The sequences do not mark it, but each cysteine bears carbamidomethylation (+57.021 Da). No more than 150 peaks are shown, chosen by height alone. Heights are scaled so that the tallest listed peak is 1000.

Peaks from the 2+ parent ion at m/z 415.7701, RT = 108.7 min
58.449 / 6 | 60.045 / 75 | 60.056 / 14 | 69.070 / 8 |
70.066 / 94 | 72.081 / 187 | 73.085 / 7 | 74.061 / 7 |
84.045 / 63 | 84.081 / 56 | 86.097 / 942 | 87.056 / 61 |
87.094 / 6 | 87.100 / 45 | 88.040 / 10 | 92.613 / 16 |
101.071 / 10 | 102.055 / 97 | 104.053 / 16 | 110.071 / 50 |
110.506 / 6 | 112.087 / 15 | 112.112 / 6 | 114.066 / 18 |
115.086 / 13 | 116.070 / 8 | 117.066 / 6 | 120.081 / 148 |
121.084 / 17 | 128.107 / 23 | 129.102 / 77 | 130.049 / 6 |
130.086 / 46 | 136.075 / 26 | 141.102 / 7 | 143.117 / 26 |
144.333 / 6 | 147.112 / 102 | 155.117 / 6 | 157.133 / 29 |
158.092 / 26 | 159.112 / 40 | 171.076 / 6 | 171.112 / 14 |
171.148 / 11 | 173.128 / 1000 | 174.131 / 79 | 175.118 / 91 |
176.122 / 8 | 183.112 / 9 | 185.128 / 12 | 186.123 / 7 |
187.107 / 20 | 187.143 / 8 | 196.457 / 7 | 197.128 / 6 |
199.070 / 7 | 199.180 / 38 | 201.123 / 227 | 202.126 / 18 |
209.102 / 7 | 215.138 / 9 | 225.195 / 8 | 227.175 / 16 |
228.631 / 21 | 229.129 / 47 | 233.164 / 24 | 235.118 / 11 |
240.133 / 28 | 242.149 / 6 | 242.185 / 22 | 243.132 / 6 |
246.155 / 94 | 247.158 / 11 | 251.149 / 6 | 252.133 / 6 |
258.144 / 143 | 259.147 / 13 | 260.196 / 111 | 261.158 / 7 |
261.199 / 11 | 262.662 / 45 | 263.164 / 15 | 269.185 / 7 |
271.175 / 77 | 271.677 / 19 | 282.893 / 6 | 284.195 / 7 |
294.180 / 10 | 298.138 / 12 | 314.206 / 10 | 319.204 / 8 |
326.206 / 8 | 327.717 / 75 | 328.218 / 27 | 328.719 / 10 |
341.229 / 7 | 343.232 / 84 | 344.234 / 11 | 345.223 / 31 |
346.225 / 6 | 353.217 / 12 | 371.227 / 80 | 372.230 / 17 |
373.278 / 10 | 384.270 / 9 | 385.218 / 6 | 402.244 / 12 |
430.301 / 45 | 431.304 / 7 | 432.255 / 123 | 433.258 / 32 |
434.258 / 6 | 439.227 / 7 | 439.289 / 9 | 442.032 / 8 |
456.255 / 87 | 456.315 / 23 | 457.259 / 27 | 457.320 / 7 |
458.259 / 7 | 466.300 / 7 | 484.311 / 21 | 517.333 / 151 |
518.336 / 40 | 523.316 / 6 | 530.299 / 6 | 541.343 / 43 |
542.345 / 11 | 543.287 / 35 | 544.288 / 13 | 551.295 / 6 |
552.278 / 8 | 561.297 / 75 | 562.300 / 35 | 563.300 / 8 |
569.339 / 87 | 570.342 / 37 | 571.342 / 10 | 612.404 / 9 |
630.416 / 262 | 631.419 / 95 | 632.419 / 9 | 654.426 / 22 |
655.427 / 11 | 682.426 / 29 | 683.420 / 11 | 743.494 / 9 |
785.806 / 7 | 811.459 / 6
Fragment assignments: 147.112 -> y1, 260.196 -> y2, 373.278 -> y3, 430.301 -> y4, 517.333 -> y5, 630.416 -> y6, 743.494 -> y7, 201.123 -> b2, 314.206 -> b3, 129.102 -> y1-18, 130.086 -> y1-17, 242.185 -> y2-18, 612.404 -> y6-18, 183.112 -> b2-18, 60.045 -> a1, 173.128 -> a2, 143.117 -> internal-GL-28, 171.112 -> internal-GL, 199.180 -> internal-LL-28, 227.175 -> internal-LL, 240.133 -> internal-LSG-18, 258.144 -> internal-LSG, 284.195 -> internal-GLL, 371.227 -> internal-LLSG, 84.081 -> imm K-17, 86.097 -> imm L/I, 87.100 -> imm L/I M+1, 174.131 -> a2 M+1, 202.126 -> b2 M+1, 259.147 -> internal-LSG M+1, 261.199 -> y2 M+1, 372.230 -> internal-LLSG M+1, 431.304 -> y4 M+1, 518.336 -> y5 M+1, 631.419 -> y6 M+1, 632.419 -> y6 M+2
Best candidate: SLLSGLLK (confidence 99%)
Modified residues: none
Molecular formula: C38H71N9O11
Monoisotopic mass: 829.5273 Da
Precursor error: -2.0 ppm
Intensity explained: 58%
Backbone bonds with an ion: 7 of 7
Organism: Sparus aurata
Precursor neutral mass: 829.526 Da
Residues whose order the peaks leave open: none

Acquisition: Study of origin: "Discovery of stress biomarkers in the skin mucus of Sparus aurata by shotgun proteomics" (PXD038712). The origin of the sample is Sparus aurata. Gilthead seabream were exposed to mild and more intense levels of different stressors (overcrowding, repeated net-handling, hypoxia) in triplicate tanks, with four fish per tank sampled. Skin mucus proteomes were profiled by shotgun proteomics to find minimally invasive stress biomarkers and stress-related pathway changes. Sample details: material: skin mucus; treatment: hypoxia. Digest: trypsin. The instrument was Q Exactive.